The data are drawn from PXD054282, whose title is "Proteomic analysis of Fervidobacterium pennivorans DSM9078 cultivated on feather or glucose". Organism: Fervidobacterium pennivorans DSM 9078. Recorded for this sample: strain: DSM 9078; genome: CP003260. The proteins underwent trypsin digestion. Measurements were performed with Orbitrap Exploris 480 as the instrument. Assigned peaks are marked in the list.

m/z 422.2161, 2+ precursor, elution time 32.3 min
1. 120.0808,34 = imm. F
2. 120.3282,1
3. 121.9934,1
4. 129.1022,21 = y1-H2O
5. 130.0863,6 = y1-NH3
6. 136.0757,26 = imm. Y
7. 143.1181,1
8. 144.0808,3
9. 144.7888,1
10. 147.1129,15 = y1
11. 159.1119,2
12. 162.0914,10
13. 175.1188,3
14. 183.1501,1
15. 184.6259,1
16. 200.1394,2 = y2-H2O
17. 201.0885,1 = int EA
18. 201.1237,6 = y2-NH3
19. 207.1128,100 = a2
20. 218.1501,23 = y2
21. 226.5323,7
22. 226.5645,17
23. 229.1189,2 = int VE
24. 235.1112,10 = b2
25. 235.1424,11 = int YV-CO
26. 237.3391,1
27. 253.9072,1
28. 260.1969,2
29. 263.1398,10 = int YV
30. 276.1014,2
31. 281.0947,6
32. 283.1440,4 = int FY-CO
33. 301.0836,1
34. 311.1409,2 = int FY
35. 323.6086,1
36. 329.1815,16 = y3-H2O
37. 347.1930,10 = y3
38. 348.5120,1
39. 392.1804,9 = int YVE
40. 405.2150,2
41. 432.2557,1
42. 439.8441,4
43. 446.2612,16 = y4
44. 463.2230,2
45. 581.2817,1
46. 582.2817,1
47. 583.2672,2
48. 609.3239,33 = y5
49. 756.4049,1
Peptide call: SFYVEAK
Match confidence: 0.99
Runners-up: none close
Modifications: none
Formula: C40H58N8O12
Monoisotopic mass: 842.4174 Da
Share of listed intensity explained: 82%
From protein: GLUG motif-containing protein (Ferpe_1998, H9UEV3)
Position in protein: 96-102
Species: Fervidobacterium pennivorans
Neutral mass: 842.418 Da
Order taken from the database: S1-F2